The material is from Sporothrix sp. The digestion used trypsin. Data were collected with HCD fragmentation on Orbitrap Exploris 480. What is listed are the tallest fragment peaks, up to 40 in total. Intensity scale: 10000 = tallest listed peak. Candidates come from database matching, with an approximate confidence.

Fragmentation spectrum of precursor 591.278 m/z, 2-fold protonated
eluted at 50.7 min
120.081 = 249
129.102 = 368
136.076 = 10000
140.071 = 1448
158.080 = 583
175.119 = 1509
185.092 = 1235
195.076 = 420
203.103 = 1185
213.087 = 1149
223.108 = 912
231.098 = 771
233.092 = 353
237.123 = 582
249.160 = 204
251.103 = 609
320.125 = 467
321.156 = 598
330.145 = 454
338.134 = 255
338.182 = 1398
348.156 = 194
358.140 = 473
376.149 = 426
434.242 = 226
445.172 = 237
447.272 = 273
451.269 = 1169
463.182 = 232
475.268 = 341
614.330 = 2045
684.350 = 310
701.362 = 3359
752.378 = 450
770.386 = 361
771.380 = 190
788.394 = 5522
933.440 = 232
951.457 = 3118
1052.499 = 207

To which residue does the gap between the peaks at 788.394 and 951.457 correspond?
Delta = 163.063; match: tyrosine (Y) (residue mass 163.063).

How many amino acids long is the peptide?
Residue count: 9.

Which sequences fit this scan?
ETYSSYIYR
Confidence: confident
Alternatives: none

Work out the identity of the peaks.
175.119 is y1 | 338.182 is y2 | 451.269 is y3 | 614.330 is y4 | 701.362 is y5 | 788.394 is y6 | 951.457 is y7 | 1052.499 is y8 | 231.098 is b2 | 321.156 is y2-NH3 | 434.242 is y3-NH3 | 770.386 is y6-H2O | 933.440 is y7-H2O | 213.087 is b2-H2O | 376.149 is b3-H2O | 463.182 is b4-H2O | 203.103 is a2 | 223.108 is int YS-CO | 233.092 is int YS-H2O | 251.103 is int YS | 320.125 is int YSS-H2O | 338.134 is int YSS | 136.076 is immonium Y